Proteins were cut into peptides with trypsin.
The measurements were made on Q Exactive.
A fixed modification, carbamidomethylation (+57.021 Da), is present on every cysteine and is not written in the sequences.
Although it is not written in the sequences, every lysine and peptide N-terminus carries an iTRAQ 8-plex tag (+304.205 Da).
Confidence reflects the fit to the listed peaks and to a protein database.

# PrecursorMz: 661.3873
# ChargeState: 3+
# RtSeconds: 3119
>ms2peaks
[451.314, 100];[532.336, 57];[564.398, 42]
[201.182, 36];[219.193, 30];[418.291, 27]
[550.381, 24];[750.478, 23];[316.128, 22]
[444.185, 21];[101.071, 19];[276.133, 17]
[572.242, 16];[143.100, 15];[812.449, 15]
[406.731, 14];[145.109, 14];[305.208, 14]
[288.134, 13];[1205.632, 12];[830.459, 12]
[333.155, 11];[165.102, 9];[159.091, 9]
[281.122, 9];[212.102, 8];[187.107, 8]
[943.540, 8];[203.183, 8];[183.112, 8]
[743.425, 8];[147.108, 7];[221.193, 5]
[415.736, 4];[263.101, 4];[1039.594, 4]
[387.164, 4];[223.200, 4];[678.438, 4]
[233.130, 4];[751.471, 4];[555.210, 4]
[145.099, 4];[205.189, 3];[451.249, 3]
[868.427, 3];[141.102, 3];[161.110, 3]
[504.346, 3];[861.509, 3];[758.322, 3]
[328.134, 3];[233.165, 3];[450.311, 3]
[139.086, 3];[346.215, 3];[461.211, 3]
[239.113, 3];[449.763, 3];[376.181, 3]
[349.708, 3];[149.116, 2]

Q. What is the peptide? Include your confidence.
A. INPNSLFDVQVK - 99%

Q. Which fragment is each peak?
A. 101.07 = imm(Q), 305.21 = whole tag, 376.18 = LFD internal, 418.29 = b1, 451.31 = y1, 532.34 = b2, 550.38 = y2, 678.44 = y3, 743.43 = b4, 812.45 = b5-H2O, 830.46 = b5, 943.54 = b6, 1039.59 = y6, 1205.63 = b8

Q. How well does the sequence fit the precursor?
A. Against the calculated m/z of 661.3892, the error is -2.9 ppm.